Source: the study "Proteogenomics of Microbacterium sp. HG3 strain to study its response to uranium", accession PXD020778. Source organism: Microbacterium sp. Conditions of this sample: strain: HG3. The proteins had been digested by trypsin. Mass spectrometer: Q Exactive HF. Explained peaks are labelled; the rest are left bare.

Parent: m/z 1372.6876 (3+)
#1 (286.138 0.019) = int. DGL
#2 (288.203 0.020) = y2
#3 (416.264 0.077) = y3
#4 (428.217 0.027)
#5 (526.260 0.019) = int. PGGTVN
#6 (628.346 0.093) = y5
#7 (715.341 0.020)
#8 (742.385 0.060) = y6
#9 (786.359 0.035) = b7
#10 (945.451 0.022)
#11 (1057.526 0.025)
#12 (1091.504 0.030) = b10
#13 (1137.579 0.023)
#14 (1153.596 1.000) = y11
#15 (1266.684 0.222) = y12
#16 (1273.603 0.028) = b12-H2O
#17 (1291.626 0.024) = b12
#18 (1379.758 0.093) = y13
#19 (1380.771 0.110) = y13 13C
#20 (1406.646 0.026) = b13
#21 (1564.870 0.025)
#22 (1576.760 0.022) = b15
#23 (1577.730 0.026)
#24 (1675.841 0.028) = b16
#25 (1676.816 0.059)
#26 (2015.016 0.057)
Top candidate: KNDLDEAGTFTVDGLVADAAVGDYDALLLPGGTVNPDQLR (90%)
PTMs: none; Elemental formula: C179H283N47O64; Share of listed intensity explained: 87%; Bonds covered: 13 of 39; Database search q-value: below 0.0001; Precursor neutral mass: 4115.041 Da